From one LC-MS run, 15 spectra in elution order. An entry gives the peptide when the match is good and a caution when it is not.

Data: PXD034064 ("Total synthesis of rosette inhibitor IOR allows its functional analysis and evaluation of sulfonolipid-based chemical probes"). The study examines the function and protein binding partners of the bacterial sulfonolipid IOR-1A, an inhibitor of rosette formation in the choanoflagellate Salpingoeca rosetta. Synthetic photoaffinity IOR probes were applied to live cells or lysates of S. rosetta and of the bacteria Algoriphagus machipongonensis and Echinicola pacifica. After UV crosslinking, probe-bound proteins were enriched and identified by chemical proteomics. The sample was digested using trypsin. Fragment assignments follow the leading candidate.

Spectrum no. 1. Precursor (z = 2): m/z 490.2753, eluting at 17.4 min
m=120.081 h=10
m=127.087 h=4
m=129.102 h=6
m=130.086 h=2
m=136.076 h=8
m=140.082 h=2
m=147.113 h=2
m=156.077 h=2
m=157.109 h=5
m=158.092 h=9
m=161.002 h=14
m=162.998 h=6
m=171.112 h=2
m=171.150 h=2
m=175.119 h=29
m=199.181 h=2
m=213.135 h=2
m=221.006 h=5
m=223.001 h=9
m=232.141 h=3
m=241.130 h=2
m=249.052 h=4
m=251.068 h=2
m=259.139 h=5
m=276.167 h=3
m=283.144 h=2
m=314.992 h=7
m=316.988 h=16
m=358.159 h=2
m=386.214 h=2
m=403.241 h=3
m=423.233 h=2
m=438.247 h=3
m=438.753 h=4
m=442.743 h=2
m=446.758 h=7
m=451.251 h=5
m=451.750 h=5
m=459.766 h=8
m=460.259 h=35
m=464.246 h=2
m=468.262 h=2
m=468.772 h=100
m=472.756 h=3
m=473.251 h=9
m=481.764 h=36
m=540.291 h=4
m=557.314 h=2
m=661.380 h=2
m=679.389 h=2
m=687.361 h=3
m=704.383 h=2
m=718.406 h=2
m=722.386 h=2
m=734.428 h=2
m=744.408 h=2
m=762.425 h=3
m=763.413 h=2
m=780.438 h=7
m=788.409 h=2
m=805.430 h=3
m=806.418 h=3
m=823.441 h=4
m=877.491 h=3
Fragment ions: {"y1 +R": 175.119, "y2 +T": 276.167, "y3 +F": 423.233, "y6 +TQK(+43.01)": 823.441, "b3 +RTQ": 386.214, "b4 +K(+43.01)": 557.314, "b5 +F": 704.383, "b6 +T": 805.430, "y1-H2O": 157.109, "y1-NH3": 158.092, "y2-NH3": 259.139, "y6-NH3": 806.418, "b2-NH3": 241.130, "b4-NH3": 540.291, "b5-NH3": 687.361, "b6-NH3": 788.409, "precursor-NH3++": 481.764, "imm(F)": 120.081}
Putative peptide: RTQK(+43.01)FTR
Estimated confidence: highly likely, 90%
Modified residues: carbamylation on K4
Calculated mass: 978.5359 Da
Cleavages seen: 5 of 6

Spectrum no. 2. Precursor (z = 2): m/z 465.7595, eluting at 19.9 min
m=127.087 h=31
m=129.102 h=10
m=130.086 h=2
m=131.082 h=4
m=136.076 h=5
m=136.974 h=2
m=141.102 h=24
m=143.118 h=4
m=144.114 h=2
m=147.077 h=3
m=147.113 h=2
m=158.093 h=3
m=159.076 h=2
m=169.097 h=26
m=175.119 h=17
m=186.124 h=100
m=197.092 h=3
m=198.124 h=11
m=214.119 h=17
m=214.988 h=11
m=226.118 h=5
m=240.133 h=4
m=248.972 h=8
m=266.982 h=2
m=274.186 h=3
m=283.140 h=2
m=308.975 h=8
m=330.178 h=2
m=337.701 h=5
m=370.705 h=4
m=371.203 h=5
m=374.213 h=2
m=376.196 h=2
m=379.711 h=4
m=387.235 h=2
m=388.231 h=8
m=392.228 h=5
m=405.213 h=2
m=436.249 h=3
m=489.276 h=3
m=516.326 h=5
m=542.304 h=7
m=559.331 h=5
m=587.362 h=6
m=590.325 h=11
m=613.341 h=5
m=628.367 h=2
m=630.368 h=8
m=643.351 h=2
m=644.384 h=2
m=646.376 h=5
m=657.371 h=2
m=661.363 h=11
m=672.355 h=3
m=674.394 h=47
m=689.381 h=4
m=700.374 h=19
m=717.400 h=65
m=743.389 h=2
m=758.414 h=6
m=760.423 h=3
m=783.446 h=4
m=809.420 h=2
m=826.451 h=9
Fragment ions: {"y1 +R": 175.119, "y2 +V": 274.186, "y3 +N": 388.231, "y4 +K(+43.01)": 559.331, "y5 +A": 630.368, "y6 +S": 717.400, "b2 +NV": 214.119, "y1-NH3": 158.093, "y3-NH3": 371.203, "y4-NH3": 542.304, "y5-NH3": 613.341, "y6-NH3": 700.374, "b2-NH3": 197.092, "b3-H2O": 283.140, "a2": 186.124, "SA-CO internal": 131.082, "SA internal": 159.076, "SAK(+43.01) internal": 330.178}
Putative peptide: NVSAK(+43.01)NVR
Estimated confidence: highly likely, 90%
Modified residues: carbamylation on K5
Calculated mass: 929.5043 Da
Cleavages seen: 6 of 7

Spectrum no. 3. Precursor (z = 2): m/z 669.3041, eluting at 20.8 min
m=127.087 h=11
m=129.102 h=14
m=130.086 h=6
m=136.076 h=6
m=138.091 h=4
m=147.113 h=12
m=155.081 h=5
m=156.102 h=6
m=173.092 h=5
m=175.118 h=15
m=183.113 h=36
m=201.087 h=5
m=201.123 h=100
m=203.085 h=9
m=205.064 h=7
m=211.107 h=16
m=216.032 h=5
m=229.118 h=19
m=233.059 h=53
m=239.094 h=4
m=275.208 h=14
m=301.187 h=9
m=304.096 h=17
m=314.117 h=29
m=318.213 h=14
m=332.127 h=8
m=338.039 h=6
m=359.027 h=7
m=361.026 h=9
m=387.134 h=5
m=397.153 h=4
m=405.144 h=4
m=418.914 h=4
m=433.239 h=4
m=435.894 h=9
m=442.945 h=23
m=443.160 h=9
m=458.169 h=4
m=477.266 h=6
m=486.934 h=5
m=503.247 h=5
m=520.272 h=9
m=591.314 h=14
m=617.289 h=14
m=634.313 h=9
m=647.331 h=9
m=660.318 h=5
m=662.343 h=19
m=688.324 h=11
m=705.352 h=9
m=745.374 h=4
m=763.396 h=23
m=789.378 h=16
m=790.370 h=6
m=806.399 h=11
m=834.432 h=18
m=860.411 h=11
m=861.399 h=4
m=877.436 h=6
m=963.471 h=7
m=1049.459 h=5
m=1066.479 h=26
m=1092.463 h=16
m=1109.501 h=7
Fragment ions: {"y1 +K": 147.113, "y2 +K[+43.0058]": 318.213, "y3 +D": 433.239, "y4 +S": 520.272, "y5 +N": 634.313, "y6 +A": 705.352, "y7 +T": 806.399, "y8 +A": 877.436, "b2 +EV": 229.118, "b3 +C": 332.127, "y1-H2O": 129.102, "y1-NH3": 130.086, "y2-NH3": 301.187, "y4-NH3": 503.247, "y5-NH3": 617.289, "y6-NH3": 688.324, "y7-NH3": 789.378, "y8-NH3": 860.411, "y10-NH3": 1092.463, "b2-H2O": 211.107, "b3-H2O": 314.117, "b4-H2O": 443.160, "a2": 201.123, "AT-H2O internal": 155.081, "AT internal": 173.092, "EA internal": 201.087, "VC internal": 203.085, "CE-CO internal": 205.064, "CE internal": 233.059, "CEA internal": 304.096, "CEAT internal": 405.144}
Putative peptide: EVCEATANSDK[+43.0058]K
Estimated confidence: about even, 40%

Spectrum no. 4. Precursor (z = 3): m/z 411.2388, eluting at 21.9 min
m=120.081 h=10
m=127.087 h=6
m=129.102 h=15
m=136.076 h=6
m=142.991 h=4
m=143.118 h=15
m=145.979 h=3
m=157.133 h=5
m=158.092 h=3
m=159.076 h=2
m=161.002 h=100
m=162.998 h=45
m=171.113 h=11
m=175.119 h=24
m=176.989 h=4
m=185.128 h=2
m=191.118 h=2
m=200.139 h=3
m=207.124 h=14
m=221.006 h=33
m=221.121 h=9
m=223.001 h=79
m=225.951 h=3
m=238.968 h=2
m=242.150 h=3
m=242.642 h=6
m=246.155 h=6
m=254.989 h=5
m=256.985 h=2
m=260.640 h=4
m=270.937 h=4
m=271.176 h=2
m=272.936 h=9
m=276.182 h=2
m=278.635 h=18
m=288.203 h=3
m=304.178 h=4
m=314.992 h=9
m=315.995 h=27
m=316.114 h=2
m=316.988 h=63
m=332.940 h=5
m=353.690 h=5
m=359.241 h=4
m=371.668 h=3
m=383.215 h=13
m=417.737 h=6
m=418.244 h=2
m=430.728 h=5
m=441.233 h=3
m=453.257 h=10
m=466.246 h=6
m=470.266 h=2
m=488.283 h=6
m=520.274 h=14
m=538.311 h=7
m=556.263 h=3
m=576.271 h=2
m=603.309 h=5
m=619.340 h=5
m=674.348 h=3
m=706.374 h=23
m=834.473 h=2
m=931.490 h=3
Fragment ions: no assignments
Putative peptide: unknown

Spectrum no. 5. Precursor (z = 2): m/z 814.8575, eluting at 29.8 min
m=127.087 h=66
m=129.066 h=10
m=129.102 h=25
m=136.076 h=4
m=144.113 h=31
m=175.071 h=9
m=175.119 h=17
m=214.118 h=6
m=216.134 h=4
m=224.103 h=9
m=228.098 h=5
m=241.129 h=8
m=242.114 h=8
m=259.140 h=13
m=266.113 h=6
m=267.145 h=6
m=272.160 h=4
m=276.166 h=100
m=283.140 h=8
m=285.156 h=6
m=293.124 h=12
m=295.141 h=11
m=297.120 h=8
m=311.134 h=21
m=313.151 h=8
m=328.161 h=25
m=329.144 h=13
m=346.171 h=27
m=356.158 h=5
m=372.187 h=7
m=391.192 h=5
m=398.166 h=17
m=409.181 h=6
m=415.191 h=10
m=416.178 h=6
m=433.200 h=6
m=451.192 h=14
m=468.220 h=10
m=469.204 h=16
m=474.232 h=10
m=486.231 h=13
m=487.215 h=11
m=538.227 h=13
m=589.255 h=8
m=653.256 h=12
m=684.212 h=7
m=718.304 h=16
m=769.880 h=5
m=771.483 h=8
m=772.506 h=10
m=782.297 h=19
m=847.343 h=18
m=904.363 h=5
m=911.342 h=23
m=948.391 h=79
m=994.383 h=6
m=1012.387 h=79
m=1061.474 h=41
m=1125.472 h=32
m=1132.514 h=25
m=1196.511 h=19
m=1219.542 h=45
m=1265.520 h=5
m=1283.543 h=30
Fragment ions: {"y1 +R": 175.119, "y2 +T": 276.166, "y3 +D": 391.192, "y4 +M(+15.99)": 538.227, "y5 +D": 653.256, "y6 +E": 782.297, "y7 +E": 911.342, "y8 +T": 1012.387, "y9 +I": 1125.472, "y10 +A": 1196.511, "y11 +S": 1283.543, "b2 +SS": 175.071, "b3 +K(+43.01)": 346.171, "b4 +S": 433.200, "y2-NH3": 259.140, "y4-CH4SO": 474.232, "y5-CH4SO": 589.255, "y6-CH4SO": 718.304, "y7-CH4SO": 847.343, "y8-CH4SO": 948.391, "y8-H2O": 994.383, "y9-CH4SO": 1061.474, "y10-CH4SO": 1132.514, "y11-CH4SO": 1219.542, "y11-H2O": 1265.520, "b3-H2O": 328.161, "b3-NH3": 329.144, "b4-H2O": 415.191, "b4-NH3": 416.178, "b5-H2O": 486.231, "b5-NH3": 487.215, "SAI internal": 272.160}
Putative peptide: SSK(+43.01)SAITEEDM(+15.99)DTR
Estimated confidence: highly likely, 85%
Modified residues: carbamylation on K3 and oxidation on M11
Calculated mass: 1627.6995 Da
Cleavages seen: 12 of 13

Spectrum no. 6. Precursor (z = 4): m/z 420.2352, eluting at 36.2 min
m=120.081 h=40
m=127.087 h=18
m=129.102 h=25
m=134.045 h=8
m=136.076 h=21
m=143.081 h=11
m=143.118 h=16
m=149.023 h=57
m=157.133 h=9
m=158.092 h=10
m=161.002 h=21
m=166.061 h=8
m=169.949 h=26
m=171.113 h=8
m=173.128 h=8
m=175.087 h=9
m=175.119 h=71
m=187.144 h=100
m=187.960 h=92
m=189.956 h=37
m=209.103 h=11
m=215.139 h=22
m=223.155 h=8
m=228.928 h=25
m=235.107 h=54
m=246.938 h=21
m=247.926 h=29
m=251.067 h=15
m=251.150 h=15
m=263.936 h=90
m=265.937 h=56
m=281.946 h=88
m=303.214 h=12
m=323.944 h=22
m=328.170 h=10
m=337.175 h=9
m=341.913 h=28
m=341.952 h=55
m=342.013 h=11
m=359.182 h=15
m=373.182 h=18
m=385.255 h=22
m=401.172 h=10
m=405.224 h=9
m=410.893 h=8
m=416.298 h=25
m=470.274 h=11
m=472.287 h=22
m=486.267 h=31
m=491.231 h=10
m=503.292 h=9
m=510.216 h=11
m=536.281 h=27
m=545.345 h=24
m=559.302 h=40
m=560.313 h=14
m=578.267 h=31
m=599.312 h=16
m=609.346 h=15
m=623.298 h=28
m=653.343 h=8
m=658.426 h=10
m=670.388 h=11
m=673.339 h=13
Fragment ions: no assignments
Putative peptide: no confident match

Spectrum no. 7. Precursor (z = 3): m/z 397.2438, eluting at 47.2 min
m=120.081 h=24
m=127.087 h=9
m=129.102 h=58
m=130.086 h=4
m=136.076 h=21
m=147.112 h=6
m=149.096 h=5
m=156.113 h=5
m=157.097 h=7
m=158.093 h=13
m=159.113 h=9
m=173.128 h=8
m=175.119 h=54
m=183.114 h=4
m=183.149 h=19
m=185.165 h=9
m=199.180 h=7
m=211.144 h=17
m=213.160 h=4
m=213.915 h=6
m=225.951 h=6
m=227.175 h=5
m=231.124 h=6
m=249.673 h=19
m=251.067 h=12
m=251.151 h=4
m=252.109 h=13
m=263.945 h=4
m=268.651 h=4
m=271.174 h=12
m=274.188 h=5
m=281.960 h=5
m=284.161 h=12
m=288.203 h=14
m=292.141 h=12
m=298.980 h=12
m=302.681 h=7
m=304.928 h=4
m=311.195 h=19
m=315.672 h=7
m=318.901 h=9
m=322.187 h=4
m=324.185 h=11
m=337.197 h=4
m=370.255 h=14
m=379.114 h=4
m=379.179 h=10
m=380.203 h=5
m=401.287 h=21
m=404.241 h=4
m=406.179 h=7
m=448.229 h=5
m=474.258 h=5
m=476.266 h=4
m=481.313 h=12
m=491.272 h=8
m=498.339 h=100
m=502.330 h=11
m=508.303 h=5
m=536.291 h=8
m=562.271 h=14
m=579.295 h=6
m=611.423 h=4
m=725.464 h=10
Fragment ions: {"y1 +R": 175.119, "y2 +L": 288.203, "y3 +L": 401.287, "y4 +P": 498.339, "y4++": 249.673, "y5 +I": 611.423, "y6 +N": 725.464, "b2 +GV": 157.097, "b5 +K(+43.01)HN": 579.295, "b9++": 508.303, "y1-NH3": 158.093, "y2-NH3": 271.174, "y4-NH3": 481.313, "b4-NH3": 448.229, "b5-NH3": 562.271, "a2": 129.102, "IP-CO internal": 183.149, "LL-CO internal": 199.180, "IP internal": 211.144, "LL internal": 227.175, "HN internal": 252.109, "K(+43.01)HNI internal": 536.291}
Putative peptide: GVK(+43.01)HNIPLLR
Estimated confidence: more likely than not, 75%
Next best: (+43.01)-GVKHNIPLLR (less likely, 10%)

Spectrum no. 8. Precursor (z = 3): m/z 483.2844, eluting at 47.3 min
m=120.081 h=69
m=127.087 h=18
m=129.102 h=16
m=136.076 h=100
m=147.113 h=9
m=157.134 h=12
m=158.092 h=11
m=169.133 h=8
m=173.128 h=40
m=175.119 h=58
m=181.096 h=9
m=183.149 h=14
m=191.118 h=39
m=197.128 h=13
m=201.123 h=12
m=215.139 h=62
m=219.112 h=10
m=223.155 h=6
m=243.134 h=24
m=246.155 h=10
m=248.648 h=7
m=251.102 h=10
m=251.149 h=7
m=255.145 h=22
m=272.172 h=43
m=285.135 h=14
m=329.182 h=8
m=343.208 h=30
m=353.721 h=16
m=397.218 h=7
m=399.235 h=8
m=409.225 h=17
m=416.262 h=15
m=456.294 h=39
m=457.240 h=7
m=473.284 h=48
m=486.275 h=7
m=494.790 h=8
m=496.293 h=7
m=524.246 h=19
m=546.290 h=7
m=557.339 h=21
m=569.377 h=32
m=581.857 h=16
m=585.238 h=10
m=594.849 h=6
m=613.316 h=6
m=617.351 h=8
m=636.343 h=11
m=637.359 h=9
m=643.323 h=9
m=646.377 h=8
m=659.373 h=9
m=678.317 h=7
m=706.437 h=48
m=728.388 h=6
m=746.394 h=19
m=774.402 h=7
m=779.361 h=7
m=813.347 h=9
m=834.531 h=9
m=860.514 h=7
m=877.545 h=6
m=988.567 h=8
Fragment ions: no assignments
Putative peptide: unknown

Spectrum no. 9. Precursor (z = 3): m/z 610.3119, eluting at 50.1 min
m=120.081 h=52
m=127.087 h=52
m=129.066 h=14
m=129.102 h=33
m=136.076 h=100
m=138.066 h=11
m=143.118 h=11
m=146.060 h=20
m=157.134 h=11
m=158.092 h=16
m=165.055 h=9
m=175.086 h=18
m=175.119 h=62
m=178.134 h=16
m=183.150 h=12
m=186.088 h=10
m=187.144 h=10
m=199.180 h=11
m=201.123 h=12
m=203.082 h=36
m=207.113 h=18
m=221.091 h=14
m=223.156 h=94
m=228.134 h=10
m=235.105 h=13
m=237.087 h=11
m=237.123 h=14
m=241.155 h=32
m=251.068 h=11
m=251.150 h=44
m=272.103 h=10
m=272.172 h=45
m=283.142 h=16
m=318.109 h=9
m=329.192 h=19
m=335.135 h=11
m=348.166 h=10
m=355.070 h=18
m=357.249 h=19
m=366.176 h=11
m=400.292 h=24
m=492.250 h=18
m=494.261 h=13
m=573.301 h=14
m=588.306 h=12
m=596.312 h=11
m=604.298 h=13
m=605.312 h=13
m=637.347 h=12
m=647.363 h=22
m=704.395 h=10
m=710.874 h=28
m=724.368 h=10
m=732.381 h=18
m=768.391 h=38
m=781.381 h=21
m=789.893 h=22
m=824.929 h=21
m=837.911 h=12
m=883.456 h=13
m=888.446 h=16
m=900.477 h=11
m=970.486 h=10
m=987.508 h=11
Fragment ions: {"y1 +R": 175.119, "y3 +PG": 329.192, "y9": 900.477, "y10 +S": 987.508, "y10++": 494.261, "y14++": 732.381, "y15++ +D": 789.893, "b2 +HI": 251.150, "b3 +D": 366.176, "y1-NH3": 158.092, "y9-NH3": 883.456, "y10-NH3": 970.486, "y15-NH3++": 781.381, "y16-NH3++": 837.911, "b3-H2O": 348.166, "a2": 223.156, "imm(F)": 120.081}
Putative peptide: HIDFSAK(+43.01)SPFGGGRPGR
Estimated confidence: less likely, 35%

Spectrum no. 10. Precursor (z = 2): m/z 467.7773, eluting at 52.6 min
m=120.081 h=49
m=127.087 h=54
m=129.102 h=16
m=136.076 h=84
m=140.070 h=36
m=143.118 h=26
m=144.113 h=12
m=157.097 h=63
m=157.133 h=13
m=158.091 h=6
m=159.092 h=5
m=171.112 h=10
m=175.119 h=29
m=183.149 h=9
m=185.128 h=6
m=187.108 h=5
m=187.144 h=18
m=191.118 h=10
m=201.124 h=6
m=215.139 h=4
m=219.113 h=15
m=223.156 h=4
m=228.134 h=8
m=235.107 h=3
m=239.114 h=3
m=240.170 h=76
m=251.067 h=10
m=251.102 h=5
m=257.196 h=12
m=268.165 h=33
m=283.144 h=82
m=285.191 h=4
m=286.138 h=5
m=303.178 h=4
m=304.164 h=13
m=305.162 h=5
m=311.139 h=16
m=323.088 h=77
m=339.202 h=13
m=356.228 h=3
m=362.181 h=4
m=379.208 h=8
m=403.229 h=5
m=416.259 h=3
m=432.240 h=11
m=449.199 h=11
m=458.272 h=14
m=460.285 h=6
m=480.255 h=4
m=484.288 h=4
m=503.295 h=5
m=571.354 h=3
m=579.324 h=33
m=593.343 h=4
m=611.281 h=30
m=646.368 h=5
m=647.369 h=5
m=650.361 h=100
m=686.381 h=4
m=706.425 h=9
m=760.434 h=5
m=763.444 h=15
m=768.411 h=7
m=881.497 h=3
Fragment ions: {"y1 +R": 175.119, "y3 +GF": 379.208, "y5 +IS": 579.324, "y6 +A": 650.361, "y7 +L": 763.444, "b2 +K(+43.01)L": 285.191, "b3 +A": 356.228, "b7": 760.434, "y1-NH3": 158.091, "y2-NH3": 305.162, "y3-NH3": 362.181, "b2-NH3": 268.165, "b3-NH3": 339.202, "a1": 144.113, "a2": 257.196, "imm(F)": 120.081}
Putative peptide: K(+43.01)LAISGFR
Estimated confidence: more likely than not, 80%
Next best: (+43.01)-KLAISGFR (less likely, 5%)

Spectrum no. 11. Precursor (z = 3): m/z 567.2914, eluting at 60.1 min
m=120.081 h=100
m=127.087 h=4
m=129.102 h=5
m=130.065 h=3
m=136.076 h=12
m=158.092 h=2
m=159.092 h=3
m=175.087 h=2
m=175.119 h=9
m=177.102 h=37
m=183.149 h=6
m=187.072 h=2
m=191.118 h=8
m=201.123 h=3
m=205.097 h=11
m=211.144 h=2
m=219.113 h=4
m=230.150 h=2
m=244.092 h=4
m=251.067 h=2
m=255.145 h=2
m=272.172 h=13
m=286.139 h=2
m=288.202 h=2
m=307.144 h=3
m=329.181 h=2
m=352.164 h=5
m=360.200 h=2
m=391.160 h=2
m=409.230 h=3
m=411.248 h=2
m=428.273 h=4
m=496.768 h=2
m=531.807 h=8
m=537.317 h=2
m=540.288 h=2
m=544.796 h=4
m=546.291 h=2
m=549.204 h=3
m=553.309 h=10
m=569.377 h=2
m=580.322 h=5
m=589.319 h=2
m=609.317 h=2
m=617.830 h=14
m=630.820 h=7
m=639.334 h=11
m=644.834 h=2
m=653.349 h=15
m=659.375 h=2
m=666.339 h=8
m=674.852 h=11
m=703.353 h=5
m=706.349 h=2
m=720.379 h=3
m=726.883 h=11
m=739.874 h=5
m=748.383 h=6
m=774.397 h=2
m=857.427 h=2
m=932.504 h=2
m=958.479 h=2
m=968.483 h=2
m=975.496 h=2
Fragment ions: {"y1 +R": 175.119, "y2 +P": 272.172, "y3 +R": 428.273, "y5 +YE": 720.379, "y7++ +TK(+43.01)": 496.768, "y8++ +I": 553.309, "y10++ +GD": 639.334, "y11++ +A": 674.852, "y12++ +F": 748.383, "b2 +GF": 205.097, "b3 +F": 352.164, "y1-NH3": 158.092, "y2-NH3": 255.145, "y3-NH3": 411.248, "y4-NH3": 540.288, "y5-NH3": 703.353, "y7-NH3": 975.496, "y8-NH3++": 544.796, "y10-NH3++": 630.820, "y11-NH3++": 666.339, "y12-NH3++": 739.874, "a2": 177.102, "FA-CO internal": 191.118, "FA internal": 219.113, "AGD internal": 244.092, "GDI internal": 286.139, "FAGD internal": 391.160, "imm(F)": 120.081, "imm(Y)": 136.076}
Putative peptide: GFFAGDITK(+43.01)YERPR
Estimated confidence: highly likely, 85%
Modified residues: carbamylation on K9
Calculated mass: 1698.8478 Da
Cleavages seen: 9 of 13

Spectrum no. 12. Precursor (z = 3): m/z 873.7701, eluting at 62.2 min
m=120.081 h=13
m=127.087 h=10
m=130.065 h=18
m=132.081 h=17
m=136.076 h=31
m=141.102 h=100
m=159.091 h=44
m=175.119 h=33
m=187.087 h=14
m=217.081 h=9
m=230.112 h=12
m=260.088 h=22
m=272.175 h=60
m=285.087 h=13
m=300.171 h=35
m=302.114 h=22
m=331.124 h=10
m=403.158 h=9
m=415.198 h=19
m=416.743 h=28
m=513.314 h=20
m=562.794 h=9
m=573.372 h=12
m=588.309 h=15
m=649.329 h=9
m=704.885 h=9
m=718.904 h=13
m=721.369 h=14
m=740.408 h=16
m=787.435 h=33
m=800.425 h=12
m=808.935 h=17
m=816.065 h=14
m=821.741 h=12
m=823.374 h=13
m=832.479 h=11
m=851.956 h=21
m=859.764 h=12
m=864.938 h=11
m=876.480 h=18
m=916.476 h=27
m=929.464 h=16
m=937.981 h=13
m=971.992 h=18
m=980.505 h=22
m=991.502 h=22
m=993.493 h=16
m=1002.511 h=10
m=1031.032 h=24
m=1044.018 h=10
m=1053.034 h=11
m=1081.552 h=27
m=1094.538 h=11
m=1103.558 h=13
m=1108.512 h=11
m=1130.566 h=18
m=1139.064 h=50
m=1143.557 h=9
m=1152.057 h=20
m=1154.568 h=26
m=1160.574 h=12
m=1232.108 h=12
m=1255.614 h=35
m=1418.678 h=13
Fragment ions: no assignments
Putative peptide: not identified

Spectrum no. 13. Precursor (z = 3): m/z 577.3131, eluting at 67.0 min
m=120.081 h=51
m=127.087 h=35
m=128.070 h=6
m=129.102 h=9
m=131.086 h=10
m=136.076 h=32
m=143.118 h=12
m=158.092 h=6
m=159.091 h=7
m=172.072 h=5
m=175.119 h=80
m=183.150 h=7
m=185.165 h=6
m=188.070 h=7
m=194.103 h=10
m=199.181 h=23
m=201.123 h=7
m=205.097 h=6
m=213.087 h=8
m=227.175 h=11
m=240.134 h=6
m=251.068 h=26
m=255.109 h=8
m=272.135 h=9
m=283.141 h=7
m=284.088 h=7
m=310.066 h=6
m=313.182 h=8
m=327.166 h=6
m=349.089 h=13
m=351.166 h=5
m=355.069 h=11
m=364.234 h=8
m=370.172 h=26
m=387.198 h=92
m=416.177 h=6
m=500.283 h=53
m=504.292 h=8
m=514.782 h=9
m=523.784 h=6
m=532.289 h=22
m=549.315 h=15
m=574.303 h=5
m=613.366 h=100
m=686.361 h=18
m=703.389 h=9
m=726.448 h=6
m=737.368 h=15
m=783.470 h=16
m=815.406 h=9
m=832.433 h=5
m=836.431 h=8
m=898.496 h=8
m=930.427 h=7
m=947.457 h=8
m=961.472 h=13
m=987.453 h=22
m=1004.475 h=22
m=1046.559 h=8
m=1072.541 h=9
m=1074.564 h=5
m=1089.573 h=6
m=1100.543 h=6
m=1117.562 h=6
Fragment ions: {"y1 +R": 175.119, "y3 +PD": 387.198, "y3++": 194.103, "y4 +L": 500.283, "y5 +L": 613.366, "y6 +I": 726.448, "y7 +G": 783.470, "y8 +D": 898.496, "b2 +DR": 272.135, "b4 +FL": 532.289, "b5 +K(+43.01)": 703.389, "b6 +E": 832.433, "b7 +D": 947.457, "b8 +G": 1004.475, "b9 +I": 1117.562, "y1-NH3": 158.092, "y3-NH3": 370.172, "b2-NH3": 255.109, "b5-NH3": 686.361, "b6-NH3": 815.406, "b7-NH3": 930.427, "b8-NH3": 987.453, "b9-NH3": 1100.543, "a4": 504.292, "a9": 1089.573, "IL-CO internal": 199.181, "PD internal": 213.087, "IL internal": 227.175, "K(+43.01)ED internal": 416.177, "imm(F)": 120.081}
Putative peptide: DRFLK(+43.01)EDGILLPDR
Estimated confidence: highly likely, 90%
Modified residues: carbamylation on K5
Calculated mass: 1728.9159 Da
Cleavages seen: 10 of 13

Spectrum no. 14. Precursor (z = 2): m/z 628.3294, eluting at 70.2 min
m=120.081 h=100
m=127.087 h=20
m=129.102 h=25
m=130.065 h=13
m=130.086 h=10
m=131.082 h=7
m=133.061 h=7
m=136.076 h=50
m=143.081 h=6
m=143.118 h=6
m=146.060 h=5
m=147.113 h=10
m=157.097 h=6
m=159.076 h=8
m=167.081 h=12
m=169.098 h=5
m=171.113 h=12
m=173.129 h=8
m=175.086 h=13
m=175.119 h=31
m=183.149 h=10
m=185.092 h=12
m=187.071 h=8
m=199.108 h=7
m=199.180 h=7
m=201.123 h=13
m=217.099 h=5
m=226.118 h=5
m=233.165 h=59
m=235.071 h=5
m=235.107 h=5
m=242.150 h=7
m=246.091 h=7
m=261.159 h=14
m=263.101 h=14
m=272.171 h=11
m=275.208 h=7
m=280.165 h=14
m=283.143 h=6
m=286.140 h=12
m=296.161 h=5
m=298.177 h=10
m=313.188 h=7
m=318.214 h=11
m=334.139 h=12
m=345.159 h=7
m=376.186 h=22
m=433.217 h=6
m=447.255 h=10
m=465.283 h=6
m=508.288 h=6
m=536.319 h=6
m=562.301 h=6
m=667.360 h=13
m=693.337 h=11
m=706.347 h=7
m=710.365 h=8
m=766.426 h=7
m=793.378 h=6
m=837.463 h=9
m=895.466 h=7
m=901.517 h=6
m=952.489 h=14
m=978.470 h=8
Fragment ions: {"y1 +K": 147.113, "y2 +K(+43.01)": 318.214, "y3 +F": 465.283, "y5 +MN": 710.365, "b2 +LF": 261.159, "b3 +D": 376.186, "y1-H2O": 129.102, "y1-NH3": 130.086, "y4-NH3": 562.301, "y5-NH3": 693.337, "y8-NH3": 978.470, "a2": 233.165, "DAV internal": 286.140, "FDA internal": 334.139, "VMN internal": 345.159, "NFK(+43.01) internal": 433.217, "imm(F)": 120.081}
Putative peptide: LFDAVMNFK(+43.01)K
Estimated confidence: more likely than not, 70%
Next best: (+43.01)-LFDAVMNFKK (less likely, 15%)

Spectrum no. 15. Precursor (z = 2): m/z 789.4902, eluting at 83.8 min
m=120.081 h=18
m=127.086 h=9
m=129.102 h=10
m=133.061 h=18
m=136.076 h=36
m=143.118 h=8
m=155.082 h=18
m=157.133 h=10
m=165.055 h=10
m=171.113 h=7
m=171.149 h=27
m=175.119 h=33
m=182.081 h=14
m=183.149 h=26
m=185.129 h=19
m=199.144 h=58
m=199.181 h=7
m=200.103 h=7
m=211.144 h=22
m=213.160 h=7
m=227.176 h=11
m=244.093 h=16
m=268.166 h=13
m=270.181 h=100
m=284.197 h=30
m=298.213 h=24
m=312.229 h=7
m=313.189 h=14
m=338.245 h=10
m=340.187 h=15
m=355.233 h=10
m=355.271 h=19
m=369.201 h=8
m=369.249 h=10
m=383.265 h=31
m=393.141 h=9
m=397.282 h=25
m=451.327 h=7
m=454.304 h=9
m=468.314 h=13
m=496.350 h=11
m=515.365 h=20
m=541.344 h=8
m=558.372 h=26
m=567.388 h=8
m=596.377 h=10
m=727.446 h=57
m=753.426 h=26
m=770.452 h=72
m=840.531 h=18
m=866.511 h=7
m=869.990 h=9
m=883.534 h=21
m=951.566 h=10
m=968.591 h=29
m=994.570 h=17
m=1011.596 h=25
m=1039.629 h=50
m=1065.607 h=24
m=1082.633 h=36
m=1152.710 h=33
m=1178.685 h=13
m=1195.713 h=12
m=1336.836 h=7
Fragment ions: {"y1 +R": 175.119, "y4 +LK(+43.01)V": 558.372, "y6 +PD": 770.452, "y7 +L": 883.534, "y8 +Q": 1011.596, "y9 +A": 1082.633, "y10 +L": 1195.713, "b2 +VV": 199.144, "b3 +A": 270.181, "b4 +L": 383.265, "b5 +L": 496.350, "b6 +A": 567.388, "y4-NH3": 541.344, "y6-NH3": 753.426, "y7-NH3": 866.511, "y8-NH3": 994.570, "y9-NH3": 1065.607, "y10-NH3": 1178.685, "a2": 171.149, "a4": 355.271, "VA-CO internal": 143.118, "AL-CO internal": 157.133, "VA internal": 171.113, "LP-CO internal": 183.149, "AL internal": 185.129, "LL-CO internal": 199.181, "AQ internal": 200.103, "LP internal": 211.144, "LL internal": 227.176, "VAL internal": 284.197, "ALL internal": 298.213, "LAQ internal": 313.189, "ALLA internal": 369.249, "VALL internal": 397.282}
Putative peptide: VVALLAQLPDLK(+43.01)VR
Estimated confidence: highly likely, 90%
Modified residues: carbamylation on K12
Calculated mass: 1576.9665 Da
Cleavages seen: 9 of 13